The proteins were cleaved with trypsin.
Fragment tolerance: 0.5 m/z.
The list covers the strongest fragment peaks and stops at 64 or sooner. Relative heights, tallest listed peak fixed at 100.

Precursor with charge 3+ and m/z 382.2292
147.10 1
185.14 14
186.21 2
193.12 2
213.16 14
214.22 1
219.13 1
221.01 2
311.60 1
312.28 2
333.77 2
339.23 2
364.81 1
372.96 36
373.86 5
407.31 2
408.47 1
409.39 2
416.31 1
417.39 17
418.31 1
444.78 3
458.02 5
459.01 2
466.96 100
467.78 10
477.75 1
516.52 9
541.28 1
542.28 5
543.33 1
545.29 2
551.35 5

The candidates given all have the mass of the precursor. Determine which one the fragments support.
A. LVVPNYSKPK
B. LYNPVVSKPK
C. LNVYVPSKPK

Option A. b and y ions matched: 10 for A, 4 for B and 5 for C.

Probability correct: 99%
Identified fragments: {"a(2)": 185.14, "b(2)": 213.16, "y(7)++": 417.39, "y(8)++": 466.96, "y(9)++": 516.52}